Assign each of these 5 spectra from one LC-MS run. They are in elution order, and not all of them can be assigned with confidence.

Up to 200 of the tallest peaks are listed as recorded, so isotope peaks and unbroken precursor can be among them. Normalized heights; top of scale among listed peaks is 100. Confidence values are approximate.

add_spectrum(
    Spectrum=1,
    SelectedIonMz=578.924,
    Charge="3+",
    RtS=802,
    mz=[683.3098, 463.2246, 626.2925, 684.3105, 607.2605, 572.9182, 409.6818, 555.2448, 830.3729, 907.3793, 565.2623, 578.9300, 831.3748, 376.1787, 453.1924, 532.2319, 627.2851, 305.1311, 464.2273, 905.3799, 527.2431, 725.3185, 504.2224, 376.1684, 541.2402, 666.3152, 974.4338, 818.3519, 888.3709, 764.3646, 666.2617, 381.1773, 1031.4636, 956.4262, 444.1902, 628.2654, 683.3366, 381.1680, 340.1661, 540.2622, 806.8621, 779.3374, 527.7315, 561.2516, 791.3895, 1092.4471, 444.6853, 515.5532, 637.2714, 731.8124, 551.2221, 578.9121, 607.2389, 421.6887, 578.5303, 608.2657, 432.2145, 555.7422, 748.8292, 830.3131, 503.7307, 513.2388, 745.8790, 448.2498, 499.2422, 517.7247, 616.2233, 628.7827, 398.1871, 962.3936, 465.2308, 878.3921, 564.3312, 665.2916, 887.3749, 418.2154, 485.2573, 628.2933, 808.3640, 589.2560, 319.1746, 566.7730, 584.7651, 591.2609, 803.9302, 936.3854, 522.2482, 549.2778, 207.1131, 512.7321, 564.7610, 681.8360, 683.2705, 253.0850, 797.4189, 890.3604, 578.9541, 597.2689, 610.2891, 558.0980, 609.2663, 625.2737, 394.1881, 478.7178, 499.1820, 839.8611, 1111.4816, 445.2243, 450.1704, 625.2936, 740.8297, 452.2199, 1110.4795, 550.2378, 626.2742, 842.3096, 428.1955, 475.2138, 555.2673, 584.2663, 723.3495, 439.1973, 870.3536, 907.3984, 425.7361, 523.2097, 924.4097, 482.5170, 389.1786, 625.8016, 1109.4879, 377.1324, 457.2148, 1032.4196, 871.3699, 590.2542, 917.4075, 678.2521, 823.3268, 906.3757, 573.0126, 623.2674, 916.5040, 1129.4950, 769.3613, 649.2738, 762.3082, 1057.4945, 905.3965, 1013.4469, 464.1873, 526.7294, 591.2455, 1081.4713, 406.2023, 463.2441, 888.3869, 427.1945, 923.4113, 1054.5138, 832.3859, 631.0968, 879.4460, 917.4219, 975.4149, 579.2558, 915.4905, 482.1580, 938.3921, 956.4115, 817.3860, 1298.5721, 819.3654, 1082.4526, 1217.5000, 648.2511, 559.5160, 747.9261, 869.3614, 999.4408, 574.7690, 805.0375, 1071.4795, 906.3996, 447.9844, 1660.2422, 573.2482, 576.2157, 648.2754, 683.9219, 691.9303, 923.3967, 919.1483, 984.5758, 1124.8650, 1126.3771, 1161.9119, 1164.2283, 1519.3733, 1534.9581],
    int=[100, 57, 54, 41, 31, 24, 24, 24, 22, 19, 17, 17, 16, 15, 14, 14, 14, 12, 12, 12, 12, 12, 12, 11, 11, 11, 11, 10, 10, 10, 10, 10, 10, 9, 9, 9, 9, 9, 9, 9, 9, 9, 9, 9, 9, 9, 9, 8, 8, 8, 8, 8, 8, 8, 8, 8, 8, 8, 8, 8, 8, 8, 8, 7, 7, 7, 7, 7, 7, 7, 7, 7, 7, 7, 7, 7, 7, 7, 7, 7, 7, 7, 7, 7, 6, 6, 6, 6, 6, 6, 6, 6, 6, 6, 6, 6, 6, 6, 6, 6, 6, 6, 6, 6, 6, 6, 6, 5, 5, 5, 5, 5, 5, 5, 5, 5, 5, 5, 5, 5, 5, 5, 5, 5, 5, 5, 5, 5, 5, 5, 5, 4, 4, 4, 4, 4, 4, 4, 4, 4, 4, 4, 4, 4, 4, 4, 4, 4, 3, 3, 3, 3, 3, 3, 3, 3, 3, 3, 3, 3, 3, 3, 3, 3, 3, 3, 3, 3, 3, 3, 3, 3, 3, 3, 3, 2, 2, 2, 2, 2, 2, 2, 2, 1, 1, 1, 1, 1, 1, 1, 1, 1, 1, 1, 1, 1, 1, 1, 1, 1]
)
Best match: QQHS(-h2o)SGPGGSFGYSSGGR
Est. probability: 40%
Lower-ranked matches: QQHSS(-h2o)GPGGSFGYSSGGR (prob. 40%); another sequence or form (prob. 20%)
The peaks do not settle the modification site.
Explained peaks, taking the likeliest candidate:
y(6)-NH3++	305.1311
b(3)-H2O	376.1684
b(8)++	381.1680
b(3)	394.1881
b(9)++	409.6818
b(10)-H2O++	444.1902
b(10)-NH3++	444.6853
y(5)-H2O	445.2243
b(10)++	453.1924
y(5)	463.2246
y(5) 13C	464.2273
y(5) 13C2	465.2308
y(10)-H2O++	478.7178
b(11)-H2O++	517.7247
b(11)++	526.7294
b(5)-H2O	532.2319
b(5)	550.2378
b(12)++	555.2448
b(12)++ 13C	555.7422
y(12)++	564.7610
prec-H2O+++	572.9182
prec-H2O+++ 13C	573.2482
y(13)-H2O++	584.2663
y(13)-NH3++	584.7651
b(6)-H2O	589.2560
b(6)-H2O 13C	590.2542
b(6)	607.2605
b(6) 13C	608.2657
b(6) 13C2	609.2663
y(6)	626.2925
b(13)-NH3++	628.2654
y(7)-H2O	665.2916
y(7)	683.3098
y(7) 13C	684.3105
b(9)	818.3519
y(8)	830.3729
y(8) 13C	831.3748
b(10)-H2O	887.3749
b(10)-NH3	888.3709
b(10)	905.3799
b(10) 13C	906.3757
y(9)	917.4075
y(10)-H2O	956.4262
y(10)	974.4338
y(11)-H2O	1013.4469
y(11)	1031.4636
b(12)-NH3	1092.4471
b(12)	1109.4879
y(12)-H2O	1110.4795
y(12)-NH3	1111.4816

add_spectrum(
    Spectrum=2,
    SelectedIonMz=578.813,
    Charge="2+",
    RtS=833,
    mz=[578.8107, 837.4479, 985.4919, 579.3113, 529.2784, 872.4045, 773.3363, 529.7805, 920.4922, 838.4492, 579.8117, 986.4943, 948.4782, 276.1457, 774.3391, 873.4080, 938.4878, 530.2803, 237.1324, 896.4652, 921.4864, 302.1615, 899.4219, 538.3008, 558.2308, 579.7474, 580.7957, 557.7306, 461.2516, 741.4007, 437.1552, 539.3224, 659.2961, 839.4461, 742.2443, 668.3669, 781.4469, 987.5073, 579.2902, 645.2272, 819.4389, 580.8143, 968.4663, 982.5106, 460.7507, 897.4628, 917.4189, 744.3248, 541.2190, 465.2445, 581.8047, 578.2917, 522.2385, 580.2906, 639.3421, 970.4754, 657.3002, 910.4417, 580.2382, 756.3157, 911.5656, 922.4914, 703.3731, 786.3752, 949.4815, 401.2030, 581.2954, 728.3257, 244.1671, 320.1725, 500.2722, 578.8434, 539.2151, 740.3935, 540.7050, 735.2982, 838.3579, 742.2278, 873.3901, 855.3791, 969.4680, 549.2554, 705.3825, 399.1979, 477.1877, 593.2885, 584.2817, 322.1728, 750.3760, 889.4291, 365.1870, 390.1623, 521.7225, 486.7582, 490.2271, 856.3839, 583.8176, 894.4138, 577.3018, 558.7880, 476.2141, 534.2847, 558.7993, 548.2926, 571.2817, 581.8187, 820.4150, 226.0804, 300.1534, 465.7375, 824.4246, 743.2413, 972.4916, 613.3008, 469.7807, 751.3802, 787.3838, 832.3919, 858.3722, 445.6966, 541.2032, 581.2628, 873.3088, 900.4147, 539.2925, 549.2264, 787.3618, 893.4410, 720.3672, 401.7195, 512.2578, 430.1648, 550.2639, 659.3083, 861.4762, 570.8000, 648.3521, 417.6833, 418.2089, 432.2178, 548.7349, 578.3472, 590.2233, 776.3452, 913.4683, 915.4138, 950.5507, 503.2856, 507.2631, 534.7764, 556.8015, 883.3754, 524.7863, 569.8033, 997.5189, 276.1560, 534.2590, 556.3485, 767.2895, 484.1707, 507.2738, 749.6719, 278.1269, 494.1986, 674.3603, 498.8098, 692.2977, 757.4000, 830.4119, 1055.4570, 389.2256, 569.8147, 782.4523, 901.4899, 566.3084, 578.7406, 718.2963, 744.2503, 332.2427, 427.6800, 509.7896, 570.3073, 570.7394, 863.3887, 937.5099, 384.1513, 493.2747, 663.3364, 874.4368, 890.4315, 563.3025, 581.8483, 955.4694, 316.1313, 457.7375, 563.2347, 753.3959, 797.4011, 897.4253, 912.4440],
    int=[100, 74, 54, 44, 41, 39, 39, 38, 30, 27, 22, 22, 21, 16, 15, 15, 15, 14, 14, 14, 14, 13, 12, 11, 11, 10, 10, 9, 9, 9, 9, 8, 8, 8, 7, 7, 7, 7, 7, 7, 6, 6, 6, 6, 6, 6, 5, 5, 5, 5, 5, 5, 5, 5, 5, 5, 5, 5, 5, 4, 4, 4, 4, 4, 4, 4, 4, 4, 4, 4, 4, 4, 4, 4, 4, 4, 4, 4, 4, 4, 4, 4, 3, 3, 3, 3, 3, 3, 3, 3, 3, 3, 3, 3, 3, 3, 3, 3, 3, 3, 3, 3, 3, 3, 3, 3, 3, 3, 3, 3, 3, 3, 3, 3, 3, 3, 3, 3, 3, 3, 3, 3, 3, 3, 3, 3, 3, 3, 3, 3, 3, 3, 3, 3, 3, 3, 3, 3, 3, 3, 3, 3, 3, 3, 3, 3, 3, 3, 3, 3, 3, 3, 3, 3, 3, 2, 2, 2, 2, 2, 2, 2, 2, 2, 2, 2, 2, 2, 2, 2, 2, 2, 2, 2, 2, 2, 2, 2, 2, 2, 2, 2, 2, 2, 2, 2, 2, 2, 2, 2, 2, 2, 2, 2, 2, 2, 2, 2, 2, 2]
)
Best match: VHT(-h2o)PTTTVYR
Est. probability: 90%
PTMs: dehydration on T3; Calculated monoisotopic mass: 1155.6037 Da; Intensity explained: 36%; Residues the ladder does not order: none
Explained peaks:
b(2)	237.1324
b(3)-H2O	302.1615
b(3)	320.1725
int(PTTT)	401.2030
y(8)++	460.7507
b(5)-H2O	500.2722
y(9)++	529.2784
y(9)++ 13C	529.7805
y(9)++ 13C2	530.2803
y(4)	538.3008
prec-H2O++	569.8033
prec-H2O++ 13C	570.3073
prec++	578.8107
prec++ 13C	579.3113
prec++ 13C2	579.8117
y(5)	639.3421
int(PTTTVY)	663.3364
b(7)	720.3672
y(6)	740.3935
b(8)	819.4389
y(7)-NH3	820.4150
y(7)	837.4479
y(7) 13C	838.4492
y(7) 13C2	839.4461
y(8)	920.4922
b(9)	982.5106

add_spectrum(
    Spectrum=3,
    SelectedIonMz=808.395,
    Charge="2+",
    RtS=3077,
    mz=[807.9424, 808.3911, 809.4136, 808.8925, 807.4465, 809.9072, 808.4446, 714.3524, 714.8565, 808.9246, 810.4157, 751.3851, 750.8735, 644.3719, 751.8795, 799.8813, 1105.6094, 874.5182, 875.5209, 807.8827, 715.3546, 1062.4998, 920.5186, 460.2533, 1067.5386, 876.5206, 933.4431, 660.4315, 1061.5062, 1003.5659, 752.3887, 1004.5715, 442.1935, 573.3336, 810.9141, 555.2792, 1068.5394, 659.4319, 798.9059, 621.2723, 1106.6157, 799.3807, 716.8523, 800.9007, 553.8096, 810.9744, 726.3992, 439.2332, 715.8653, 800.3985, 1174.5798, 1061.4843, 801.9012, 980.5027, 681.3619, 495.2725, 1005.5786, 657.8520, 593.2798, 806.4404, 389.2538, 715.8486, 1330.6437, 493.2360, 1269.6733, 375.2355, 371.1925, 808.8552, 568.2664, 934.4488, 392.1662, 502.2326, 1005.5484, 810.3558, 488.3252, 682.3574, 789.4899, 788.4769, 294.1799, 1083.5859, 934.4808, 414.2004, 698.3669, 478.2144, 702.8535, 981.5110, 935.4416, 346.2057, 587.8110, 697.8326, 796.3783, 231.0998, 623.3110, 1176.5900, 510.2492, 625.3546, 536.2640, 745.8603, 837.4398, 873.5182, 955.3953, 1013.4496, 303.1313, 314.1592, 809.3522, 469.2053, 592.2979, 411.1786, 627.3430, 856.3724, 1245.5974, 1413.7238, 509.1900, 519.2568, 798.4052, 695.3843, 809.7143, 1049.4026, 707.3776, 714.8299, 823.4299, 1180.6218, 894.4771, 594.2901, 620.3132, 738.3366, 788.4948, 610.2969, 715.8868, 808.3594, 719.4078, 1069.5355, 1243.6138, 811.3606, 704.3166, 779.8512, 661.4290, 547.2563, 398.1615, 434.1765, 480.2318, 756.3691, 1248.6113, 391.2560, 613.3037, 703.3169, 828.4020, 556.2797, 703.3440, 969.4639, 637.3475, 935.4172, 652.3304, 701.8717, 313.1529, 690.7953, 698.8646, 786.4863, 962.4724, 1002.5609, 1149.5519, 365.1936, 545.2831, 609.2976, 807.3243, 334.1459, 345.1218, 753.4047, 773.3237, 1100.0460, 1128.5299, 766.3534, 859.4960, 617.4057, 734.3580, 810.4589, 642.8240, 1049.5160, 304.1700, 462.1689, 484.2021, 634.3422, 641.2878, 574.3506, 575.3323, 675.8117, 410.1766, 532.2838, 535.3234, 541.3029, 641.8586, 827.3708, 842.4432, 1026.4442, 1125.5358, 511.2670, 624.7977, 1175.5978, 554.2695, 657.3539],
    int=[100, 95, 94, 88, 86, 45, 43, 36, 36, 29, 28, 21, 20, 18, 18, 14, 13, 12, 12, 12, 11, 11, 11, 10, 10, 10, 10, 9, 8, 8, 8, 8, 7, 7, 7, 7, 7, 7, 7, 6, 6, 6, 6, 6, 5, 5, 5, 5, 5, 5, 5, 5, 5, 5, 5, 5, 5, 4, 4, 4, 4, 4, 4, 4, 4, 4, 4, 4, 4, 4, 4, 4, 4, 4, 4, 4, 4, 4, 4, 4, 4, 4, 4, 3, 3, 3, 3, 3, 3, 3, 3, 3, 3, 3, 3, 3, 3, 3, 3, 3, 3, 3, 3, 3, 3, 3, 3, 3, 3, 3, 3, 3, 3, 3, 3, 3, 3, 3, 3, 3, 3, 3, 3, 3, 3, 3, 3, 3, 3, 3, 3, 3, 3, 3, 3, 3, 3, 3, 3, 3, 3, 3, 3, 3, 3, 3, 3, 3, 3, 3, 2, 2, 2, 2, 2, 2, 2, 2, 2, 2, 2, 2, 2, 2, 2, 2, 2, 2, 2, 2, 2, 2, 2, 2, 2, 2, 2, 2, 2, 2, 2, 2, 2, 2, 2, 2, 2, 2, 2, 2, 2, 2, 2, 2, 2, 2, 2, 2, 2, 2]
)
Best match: STNMLSSSSPQLSFK via the M+2 peak
Est. probability: 55%
Lower-ranked matches: STN(deam)MLSSSSPQLSFK via the M+1 peak (prob. 25%); another sequence or form (prob. 20%)
Either deamidation, or the instrument picked a heavier isotope.
Explained peaks, taking the likeliest candidate:
y(2)	294.1799
b(3)	303.1313
a(5)	519.2568
b(5)	547.2563
y(6)	719.4078
y(7)	806.4404
y(7) 13C	807.4465
y(9)	980.5027
y(9) 13C	981.5110
y(10)-H2O	1049.5160
y(10)	1067.5386
y(10) 13C	1068.5394
y(10) 13C2	1069.5355
y(11)	1180.6218

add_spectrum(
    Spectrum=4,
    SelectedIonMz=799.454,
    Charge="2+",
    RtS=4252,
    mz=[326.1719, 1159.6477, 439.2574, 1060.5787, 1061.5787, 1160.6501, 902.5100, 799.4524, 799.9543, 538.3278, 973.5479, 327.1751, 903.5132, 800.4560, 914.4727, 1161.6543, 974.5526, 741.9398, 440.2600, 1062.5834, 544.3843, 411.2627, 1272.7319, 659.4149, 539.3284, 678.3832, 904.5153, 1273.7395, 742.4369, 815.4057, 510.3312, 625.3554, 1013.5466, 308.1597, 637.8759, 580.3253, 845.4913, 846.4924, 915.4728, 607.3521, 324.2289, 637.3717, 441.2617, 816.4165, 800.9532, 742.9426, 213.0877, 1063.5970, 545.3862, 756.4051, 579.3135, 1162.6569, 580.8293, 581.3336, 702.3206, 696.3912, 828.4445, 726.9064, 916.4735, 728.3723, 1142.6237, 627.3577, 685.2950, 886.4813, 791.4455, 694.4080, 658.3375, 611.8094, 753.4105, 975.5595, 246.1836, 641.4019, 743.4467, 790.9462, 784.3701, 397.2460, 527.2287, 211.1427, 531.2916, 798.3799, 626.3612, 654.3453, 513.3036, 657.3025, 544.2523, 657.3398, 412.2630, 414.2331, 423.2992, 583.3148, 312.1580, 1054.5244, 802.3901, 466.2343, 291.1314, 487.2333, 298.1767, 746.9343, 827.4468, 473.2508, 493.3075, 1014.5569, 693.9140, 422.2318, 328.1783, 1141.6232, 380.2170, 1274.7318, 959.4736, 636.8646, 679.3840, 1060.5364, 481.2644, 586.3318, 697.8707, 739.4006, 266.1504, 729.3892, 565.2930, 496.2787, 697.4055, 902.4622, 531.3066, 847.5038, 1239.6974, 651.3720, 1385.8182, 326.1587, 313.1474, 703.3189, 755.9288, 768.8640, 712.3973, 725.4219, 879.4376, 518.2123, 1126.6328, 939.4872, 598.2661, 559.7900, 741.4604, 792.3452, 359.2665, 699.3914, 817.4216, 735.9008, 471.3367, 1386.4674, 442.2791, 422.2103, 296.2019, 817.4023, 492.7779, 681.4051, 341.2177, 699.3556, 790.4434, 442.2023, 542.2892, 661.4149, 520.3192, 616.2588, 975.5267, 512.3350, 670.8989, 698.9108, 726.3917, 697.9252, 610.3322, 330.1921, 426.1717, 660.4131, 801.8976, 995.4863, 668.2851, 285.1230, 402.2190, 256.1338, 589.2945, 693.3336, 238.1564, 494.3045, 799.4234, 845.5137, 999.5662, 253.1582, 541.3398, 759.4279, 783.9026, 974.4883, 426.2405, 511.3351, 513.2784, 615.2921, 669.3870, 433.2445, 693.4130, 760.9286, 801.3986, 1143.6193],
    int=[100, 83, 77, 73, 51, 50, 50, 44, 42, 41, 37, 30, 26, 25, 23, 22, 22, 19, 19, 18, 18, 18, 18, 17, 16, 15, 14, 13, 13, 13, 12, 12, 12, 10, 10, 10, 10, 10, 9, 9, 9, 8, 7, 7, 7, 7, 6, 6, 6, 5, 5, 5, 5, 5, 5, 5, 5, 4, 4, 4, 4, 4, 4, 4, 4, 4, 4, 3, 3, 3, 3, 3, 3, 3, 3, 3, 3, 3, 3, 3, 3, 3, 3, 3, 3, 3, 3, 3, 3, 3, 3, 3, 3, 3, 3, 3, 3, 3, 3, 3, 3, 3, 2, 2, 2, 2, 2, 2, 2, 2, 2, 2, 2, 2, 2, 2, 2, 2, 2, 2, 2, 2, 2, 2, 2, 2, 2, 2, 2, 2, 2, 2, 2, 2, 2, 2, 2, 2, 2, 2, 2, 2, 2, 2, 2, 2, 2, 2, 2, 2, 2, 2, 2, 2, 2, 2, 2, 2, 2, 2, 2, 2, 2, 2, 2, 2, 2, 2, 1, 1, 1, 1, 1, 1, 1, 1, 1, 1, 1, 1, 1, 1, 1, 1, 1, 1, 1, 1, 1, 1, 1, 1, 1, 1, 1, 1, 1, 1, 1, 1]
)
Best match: DPLIVSAGWDK(cam)LVK
Est. probability: 75%
Lower-ranked matches: another sequence or form (prob. 25%)
Explained peaks:
int(PL)	211.1427
b(2)	213.0877
y(2)	246.1836
a(3)	298.1767
b(3)-H2O	308.1597
int(PLI)	324.2289
b(3)	326.1719
b(3) 13C	327.1751
b(3) 13C2	328.1783
y(3)	359.2665
a(4)	411.2627
a(4) 13C	412.2630
int(DK(cam)L)	414.2331
int(PLIV)	423.2992
b(4)	439.2574
b(4) 13C	440.2600
b(4) 13C2	441.2617
int(WDK(cam))	487.2333
a(5)	510.3312
a(5) 13C	511.3351
int(DK(cam)LV)	513.3036
b(5)-H2O	520.3192
b(5)	538.3278
b(5) 13C	539.3284
int(GWDK(cam))	544.2523
y(4)	544.3843
y(4) 13C	545.3862
y(10)++	580.3253
y(10)++ 13C	580.8293
y(10)++ 13C2	581.3336
b(6)-H2O	607.3521
b(11)-NH3++	611.8094
b(6)	625.3554
b(6) 13C	626.3612
y(11)++	636.8646
y(5)-H2O	641.4019
y(5)	659.4149
y(5) 13C	660.4131
b(7)-H2O	678.3832
b(7)-H2O 13C	679.3840
y(12)++	693.4130
b(7)	696.3912
a(8)	725.4219
b(13)++	726.3917
y(13)++	741.9398
y(13)++ 13C	742.4369
y(13)++ 13C2	742.9426
y(13)++ 13C3	743.4467
b(8)	753.4105
prec-H2O++	790.4434
prec-NH3++	790.9462
prec-NH3++ 13C	791.4455
prec++	799.4524
prec++ 13C	799.9543
prec++ 13C2	800.4560
prec++ 13C3	800.9532
y(6)	845.4913
y(6) 13C	846.4924
y(7)	902.5100
y(7) 13C	903.5132
y(7) 13C2	904.5153
b(9)	939.4872
y(8)	973.5479
y(8) 13C	974.5526
y(8) 13C2	975.5595
b(10)	1054.5244
y(9)	1060.5787
y(9) 13C	1061.5787
y(9) 13C2	1062.5834
y(10)-H2O	1141.6232
y(10)-NH3	1142.6237
y(10)-NH3 13C	1143.6193
y(10)	1159.6477
y(10) 13C	1160.6501
y(10) 13C2	1161.6543
y(10) 13C3	1162.6569
y(11)	1272.7319
y(11) 13C	1273.7395
y(11) 13C2	1274.7318
y(12)	1385.8182

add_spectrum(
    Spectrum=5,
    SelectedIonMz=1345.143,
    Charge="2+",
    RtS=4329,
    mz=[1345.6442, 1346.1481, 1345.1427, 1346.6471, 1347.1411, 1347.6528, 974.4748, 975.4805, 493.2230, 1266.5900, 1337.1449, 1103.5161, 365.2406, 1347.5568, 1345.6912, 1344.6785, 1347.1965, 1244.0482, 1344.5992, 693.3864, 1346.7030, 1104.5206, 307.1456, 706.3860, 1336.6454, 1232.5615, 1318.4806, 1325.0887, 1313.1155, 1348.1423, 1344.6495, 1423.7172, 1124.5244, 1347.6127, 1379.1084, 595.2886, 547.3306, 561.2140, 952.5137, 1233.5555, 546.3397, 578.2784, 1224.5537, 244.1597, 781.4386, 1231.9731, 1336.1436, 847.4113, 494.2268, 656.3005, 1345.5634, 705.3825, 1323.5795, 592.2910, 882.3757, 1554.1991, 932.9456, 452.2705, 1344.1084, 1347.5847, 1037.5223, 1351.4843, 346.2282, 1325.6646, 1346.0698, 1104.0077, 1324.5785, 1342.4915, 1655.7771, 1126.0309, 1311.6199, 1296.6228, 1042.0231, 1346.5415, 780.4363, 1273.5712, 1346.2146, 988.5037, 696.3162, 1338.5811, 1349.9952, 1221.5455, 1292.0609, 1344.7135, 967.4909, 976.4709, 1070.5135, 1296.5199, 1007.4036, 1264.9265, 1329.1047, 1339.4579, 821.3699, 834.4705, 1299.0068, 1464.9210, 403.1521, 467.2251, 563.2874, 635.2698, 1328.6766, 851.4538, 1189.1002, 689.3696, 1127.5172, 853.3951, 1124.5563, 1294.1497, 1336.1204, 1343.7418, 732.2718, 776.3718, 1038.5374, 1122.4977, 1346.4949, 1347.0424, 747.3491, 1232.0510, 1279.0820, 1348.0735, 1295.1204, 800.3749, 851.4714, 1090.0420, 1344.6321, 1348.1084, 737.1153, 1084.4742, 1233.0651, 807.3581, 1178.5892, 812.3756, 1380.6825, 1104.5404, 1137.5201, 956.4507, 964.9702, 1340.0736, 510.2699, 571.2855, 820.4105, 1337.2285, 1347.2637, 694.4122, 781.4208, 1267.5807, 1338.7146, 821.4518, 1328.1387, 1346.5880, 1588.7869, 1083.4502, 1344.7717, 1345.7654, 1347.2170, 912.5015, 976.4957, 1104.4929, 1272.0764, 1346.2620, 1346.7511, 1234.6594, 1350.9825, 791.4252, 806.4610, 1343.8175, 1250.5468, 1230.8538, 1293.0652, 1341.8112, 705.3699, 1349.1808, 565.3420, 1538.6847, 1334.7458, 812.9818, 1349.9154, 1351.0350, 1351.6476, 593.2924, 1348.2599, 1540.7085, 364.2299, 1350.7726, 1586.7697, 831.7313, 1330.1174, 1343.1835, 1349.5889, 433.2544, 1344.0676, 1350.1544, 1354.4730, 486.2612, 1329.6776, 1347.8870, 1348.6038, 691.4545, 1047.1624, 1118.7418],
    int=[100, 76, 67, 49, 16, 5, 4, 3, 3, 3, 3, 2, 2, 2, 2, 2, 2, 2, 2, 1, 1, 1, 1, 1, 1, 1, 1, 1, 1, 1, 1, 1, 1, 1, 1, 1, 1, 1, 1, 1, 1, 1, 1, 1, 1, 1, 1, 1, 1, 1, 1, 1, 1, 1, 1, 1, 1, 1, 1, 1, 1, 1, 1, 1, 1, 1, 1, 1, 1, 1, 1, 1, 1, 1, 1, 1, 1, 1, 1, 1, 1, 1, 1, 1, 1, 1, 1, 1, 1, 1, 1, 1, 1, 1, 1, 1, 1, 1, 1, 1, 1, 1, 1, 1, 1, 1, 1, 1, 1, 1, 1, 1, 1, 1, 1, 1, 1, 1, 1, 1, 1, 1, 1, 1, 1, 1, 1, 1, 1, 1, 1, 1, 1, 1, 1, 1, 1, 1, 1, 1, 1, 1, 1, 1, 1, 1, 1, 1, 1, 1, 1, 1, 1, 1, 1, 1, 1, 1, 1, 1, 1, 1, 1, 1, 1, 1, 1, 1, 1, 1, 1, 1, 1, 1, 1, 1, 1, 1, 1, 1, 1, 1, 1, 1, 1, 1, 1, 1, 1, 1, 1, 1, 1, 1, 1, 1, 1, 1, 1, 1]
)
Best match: TIQ(-nh3)PVESIDASGELYEPGDIVWC(cam)K
Est. probability: 35%
Lower-ranked matches: another sequence or form (prob. 65%)
Explained peaks:
y(2)	307.1456
y(3)	493.2230
y(3) 13C	494.2268
y(4)	592.2910
y(4) 13C	593.2924
y(5)	705.3825
y(6)	820.4105
b(8)	851.4538
y(15)-H2O++	853.3951
y(8)	974.4748
y(8) 13C	975.4805
y(17)++	976.4709
b(10)	1037.5223
y(9)	1103.5161
y(9) 13C	1104.5206
b(11)	1124.5563
y(10)	1266.5900
prec-H2O++	1336.1436
prec-H2O++ 13C	1336.6454
prec-H2O++ 13C2	1337.1449
prec++	1345.1427
prec++ 13C	1345.6442
b(14)	1423.7172
b(15)	1586.7697

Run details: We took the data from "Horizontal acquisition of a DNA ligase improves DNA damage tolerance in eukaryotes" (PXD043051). Sampled organism(s): Adineta vaga. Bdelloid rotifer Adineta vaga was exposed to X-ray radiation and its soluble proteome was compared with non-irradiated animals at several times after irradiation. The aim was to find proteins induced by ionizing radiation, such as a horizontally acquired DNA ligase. Sample conditions: material: whole animal soluble protein extract. Digest: trypsin. Data were collected on timsTOF Pro.